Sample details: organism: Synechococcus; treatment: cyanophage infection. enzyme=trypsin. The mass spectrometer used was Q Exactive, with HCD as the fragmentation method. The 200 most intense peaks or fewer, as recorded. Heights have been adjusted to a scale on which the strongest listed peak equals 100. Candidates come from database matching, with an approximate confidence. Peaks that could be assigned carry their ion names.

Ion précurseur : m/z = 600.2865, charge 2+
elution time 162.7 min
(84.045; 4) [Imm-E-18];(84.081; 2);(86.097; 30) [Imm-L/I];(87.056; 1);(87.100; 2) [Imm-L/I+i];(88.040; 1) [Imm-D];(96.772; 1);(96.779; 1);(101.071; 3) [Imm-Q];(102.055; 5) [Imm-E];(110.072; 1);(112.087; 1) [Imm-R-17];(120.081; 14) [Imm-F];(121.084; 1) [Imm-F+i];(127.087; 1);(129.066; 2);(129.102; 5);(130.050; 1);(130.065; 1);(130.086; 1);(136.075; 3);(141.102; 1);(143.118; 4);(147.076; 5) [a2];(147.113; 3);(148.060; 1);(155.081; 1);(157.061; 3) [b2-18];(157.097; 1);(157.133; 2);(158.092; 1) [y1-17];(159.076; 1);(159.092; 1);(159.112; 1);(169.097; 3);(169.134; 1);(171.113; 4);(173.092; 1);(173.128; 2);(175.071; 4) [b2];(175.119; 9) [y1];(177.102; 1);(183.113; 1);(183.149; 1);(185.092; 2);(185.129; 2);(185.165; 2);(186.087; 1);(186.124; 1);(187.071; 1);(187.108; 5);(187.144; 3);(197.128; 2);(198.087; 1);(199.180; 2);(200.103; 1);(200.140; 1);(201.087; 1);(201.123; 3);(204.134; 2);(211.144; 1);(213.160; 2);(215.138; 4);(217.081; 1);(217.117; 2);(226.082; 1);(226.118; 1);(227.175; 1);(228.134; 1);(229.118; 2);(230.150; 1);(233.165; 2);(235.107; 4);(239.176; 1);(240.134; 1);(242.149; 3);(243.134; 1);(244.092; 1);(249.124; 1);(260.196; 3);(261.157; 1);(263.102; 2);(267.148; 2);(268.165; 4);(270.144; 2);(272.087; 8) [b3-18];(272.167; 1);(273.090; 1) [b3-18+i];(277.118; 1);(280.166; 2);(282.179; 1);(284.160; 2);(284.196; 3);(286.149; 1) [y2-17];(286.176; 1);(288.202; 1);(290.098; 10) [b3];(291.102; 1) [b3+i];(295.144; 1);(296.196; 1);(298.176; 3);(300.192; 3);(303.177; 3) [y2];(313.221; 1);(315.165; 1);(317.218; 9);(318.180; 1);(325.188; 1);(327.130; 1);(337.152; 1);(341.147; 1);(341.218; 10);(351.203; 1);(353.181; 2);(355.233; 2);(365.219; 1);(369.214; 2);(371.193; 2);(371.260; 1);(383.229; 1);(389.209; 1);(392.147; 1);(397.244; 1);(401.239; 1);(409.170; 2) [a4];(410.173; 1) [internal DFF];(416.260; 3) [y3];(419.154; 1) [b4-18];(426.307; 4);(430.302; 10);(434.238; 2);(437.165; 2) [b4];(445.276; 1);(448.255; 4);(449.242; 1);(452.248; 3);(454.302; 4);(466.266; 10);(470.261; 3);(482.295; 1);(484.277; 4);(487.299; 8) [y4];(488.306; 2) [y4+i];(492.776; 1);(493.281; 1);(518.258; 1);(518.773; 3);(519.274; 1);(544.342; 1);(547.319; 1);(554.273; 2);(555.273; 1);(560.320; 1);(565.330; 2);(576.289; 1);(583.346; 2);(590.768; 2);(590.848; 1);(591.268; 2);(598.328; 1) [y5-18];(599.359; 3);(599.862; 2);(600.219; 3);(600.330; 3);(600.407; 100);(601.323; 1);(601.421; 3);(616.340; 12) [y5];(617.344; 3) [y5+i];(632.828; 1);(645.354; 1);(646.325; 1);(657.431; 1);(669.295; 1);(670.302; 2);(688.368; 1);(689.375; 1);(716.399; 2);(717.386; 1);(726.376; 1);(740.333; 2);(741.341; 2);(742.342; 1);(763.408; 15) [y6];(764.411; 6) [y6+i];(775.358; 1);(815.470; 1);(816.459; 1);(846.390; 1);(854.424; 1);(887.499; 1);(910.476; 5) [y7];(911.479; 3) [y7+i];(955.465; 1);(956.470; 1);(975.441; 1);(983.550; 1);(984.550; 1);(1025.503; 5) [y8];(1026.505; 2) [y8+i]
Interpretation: SSDFFEALQR, probability 99%
Modifications: none
Molecular formula: C53H78N14O18
Calculated mass: 1198.5619 Da
Precursor error: -2.8 ppm
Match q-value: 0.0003
Measured neutral mass: 1198.558 Da
Stretches of unproven order: none